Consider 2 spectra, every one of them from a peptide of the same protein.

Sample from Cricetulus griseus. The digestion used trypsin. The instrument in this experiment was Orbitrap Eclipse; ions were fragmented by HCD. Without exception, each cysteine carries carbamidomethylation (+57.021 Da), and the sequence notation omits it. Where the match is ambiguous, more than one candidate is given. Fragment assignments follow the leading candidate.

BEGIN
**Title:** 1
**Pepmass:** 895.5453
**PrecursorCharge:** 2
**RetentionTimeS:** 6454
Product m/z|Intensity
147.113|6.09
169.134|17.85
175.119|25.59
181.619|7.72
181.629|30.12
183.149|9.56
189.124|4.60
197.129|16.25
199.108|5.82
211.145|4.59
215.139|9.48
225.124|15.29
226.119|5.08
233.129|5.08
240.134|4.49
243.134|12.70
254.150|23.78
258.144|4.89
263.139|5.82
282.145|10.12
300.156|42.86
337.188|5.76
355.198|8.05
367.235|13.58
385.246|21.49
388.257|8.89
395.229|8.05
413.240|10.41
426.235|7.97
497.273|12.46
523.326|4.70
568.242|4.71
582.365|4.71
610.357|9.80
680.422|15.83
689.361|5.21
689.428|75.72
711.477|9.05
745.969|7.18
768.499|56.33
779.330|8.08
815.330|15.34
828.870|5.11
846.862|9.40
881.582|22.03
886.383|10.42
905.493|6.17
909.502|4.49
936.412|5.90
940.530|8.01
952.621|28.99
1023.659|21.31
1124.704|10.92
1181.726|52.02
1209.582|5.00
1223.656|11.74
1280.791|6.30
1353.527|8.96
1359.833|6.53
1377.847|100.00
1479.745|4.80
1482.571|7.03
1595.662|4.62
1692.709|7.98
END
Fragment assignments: y(1) +K = 147.113; y(4) +AAV = 388.257; y(7) +PII = 711.477; y(8) +G = 768.499; y(9) +I = 881.582; y(10) +A = 952.621; y(11) +A = 1023.659; y(12) +T = 1124.704; y(13) +G = 1181.726; y(14) +V = 1280.791; y(15) +P = 1377.847; y(15)(2+) = 689.428; y(16)(2+) +L = 745.969; b(2) +EL = 243.134; b(3) +G = 300.156; b(4) +L = 413.240; b(10) = 909.502; y(13)-H2O(2+) = 582.365; y(15)-H2O = 1359.833; y(15)-H2O(2+) = 680.422; b(2)-H2O = 225.124; b(3)-H2O = 282.145; b(4)-H2O = 395.229; a(2) = 215.139; a(4) = 385.246; int. PV-CO = 169.134; int. LP-CO = 183.149; int. PV = 197.129; int. LP = 211.145; int. VGT-H2O = 240.134; int. PVG = 254.150; int. VGT = 258.144; int. PVGT = 355.198; int. GLPV = 367.235; int. PVGTA = 426.235; int. PVGTAA = 497.273
Peptide call: ELGLPVGTAAIGPIIAAVK
Match probability: 99%

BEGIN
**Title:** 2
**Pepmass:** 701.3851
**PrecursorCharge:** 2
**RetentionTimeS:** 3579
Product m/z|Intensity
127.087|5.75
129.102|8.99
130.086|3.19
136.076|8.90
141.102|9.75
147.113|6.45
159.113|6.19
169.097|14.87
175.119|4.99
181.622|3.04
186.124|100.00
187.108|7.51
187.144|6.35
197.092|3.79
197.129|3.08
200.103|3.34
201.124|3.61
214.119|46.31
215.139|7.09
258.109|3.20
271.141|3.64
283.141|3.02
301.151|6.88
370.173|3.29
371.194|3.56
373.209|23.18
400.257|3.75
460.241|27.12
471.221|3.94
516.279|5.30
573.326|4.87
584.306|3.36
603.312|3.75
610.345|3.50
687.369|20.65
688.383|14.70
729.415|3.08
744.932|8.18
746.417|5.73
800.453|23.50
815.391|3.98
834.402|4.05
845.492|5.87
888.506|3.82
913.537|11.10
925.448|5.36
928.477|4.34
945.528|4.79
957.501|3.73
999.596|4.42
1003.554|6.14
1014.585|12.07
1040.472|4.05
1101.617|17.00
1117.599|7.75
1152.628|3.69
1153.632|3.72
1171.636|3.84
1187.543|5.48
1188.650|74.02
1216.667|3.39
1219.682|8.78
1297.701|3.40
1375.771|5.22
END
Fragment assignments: y(1) +K = 147.113; y(3) +PE = 373.209; y(4) +S = 460.241; y(5) +I = 573.326; y(6) +N = 687.369; y(7) +I = 800.453; y(8) +L = 913.537; y(9) +T = 1014.585; y(10) +S = 1101.617; y(11) +S = 1188.650; b(2) +NV = 214.119; b(3) +S = 301.151; y(1)-H2O = 129.102; y(1)-NH3 = 130.086; b(2)-NH3 = 197.092; b(3)-H2O = 283.141; b(4)-H2O = 370.173; b(5)-H2O = 471.221; b(6)-H2O = 584.306; a(2) = 186.124; int. VS-CO = 159.113; int. VS-H2O = 169.097; int. VS = 187.108; int. TL-CO = 187.144; int. TL-H2O = 197.129; int. IS = 201.124; int. TL = 215.139
Peptide call: NVSSTLINISPEK
Match probability: 99%

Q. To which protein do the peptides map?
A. Zinc phosphodiesterase ELAC protein 2 (Elac2, A0A9J7GFK2).

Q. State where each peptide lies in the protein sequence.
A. ELGLPVGTAAIGPIIAAVK (264-282), NVSSTLINISPEK (501-513).

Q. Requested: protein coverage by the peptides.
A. 32 of 854 residues; coverage 4%.